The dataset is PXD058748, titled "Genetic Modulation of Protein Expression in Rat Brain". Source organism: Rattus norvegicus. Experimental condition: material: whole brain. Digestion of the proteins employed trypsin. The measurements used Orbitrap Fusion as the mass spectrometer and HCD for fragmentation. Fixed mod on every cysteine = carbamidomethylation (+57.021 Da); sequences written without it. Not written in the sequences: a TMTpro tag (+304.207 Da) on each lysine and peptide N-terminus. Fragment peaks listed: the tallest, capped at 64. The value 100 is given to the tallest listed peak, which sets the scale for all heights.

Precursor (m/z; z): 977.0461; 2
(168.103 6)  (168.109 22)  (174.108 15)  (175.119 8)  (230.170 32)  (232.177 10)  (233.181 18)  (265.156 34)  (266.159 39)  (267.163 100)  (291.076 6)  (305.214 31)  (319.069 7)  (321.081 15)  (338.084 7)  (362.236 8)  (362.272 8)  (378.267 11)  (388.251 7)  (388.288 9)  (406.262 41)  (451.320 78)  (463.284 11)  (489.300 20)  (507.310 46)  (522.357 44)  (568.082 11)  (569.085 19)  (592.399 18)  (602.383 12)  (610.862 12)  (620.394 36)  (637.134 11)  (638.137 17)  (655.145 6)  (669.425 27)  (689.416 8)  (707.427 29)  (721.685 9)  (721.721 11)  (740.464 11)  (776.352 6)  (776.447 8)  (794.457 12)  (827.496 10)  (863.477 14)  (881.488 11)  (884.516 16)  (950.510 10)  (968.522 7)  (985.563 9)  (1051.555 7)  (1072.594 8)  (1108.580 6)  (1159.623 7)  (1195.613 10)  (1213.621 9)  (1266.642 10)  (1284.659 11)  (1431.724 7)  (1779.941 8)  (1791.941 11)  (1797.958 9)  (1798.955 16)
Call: TTLSSSSTGSAFAK (confidence 0.99)
Modified residues: only the fixed ones
Monoisotopic mass: 1952.0712 Da
Matched intensity: 53%
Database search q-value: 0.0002
Organism: Rattus norvegicus
Observed mass: 1952.078 Da
Order not fixed by the main ion series: none
Peak identities: 305.21 (tag ion); 378.27 (a1); 406.26 (b1); 451.32 (y1); 489.30 (b2-H2O); 507.31 (b2); 522.36 (y2); 592.40 (a3); 602.38 (b3-H2O); 620.39 (b3); 669.43 (y3); 689.42 (b4-H2O); 707.43 (b4); 740.46 (y4); 776.45 (b5-H2O); 794.46 (b5); 827.50 (y5); 863.48 (b6-H2O); 881.49 (b6); 884.52 (y6); 950.51 (b7-H2O); 968.52 (b7); 985.56 (y7); 1051.56 (b8-H2O); 1072.59 (y8); 1108.58 (b9-H2O); 1159.62 (y9); 1195.61 (b10-H2O); 1213.62 (b10); 1266.64 (b11-H2O); 1284.66 (b11); 1431.72 (b12)